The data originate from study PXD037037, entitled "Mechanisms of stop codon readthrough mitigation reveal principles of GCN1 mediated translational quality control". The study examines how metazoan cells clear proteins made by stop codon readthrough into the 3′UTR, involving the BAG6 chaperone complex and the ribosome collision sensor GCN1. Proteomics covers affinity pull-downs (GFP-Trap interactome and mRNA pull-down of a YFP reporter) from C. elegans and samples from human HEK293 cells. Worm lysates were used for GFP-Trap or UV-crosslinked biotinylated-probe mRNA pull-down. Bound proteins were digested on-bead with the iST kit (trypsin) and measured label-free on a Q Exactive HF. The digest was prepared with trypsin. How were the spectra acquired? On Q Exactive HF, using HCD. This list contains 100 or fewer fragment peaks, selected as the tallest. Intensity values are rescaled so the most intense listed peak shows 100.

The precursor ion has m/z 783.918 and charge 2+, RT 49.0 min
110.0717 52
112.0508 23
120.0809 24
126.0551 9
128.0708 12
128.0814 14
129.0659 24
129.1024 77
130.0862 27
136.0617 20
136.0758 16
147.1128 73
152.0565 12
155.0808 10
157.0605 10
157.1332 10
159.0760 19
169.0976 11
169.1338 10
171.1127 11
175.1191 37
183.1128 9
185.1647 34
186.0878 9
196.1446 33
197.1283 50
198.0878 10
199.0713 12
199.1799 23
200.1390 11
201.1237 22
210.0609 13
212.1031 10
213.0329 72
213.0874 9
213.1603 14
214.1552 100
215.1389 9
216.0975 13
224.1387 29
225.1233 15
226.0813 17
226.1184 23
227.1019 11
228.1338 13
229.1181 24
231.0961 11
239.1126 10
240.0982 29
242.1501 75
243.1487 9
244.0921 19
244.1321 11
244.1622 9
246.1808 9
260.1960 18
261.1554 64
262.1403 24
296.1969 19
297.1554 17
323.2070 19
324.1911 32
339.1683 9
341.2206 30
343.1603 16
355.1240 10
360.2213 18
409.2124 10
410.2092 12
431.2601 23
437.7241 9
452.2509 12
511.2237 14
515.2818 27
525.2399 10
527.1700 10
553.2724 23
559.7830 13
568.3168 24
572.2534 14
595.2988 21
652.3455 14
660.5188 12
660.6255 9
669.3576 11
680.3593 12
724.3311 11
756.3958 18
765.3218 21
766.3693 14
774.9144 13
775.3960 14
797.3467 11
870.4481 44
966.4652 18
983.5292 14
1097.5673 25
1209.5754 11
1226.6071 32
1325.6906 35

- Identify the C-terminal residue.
  Lysine, written K.

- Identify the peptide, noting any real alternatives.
  QLVENINSTHAVNK 0.99

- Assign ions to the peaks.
  y1 +K 147.11, y2 +N 261.16, y3 +V 360.22, y4 +A 431.26, y5 +H 568.32, y6 +T 669.36, y7 +S 756.40, y8 +N 870.45, y9 +I 983.53, y10 +N 1097.57, y11 +E 1226.61, y12 +V 1325.69, b2 +QL 242.15, b3 +V 341.22, y1-H2O 129.10, y1-NH3 130.09, y2-NH3 244.13, y6-NH3 652.35, y11-NH3 1209.58, b2-H2O 224.14, b2-NH3 225.12, b3-H2O 323.21, b3-NH3 324.19, b4-H2O 452.25, b6-NH3 680.36, b10-H2O²⁺ 559.78, b11-H2O²⁺ 595.30, a2 214.16, precursor-H2O²⁺ 774.91, precursor-NH3²⁺ 775.40, int(AV) 171.11, int(LV-CO) 185.16, int(NI-CO) 200.14, int(VE-CO) 201.12, int(LV) 213.16, int(EN-CO) 216.10, int(EN-H2O) 226.08, int(NI) 228.13, int(VE) 229.12, int(TH) 239.11, int(EN) 244.09, int(VEN) 343.16, Imm-H 110.07

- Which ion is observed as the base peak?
  That peak, m/z 214.1552, is a2: the first 2 residues (QL), charge 1+, minus CO.

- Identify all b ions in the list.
  b2 and b3.

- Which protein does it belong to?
  CCHC-type domain-containing protein (CELE_F15D4.5, Q93513, Caenorhabditis elegans), residues 257 to 270.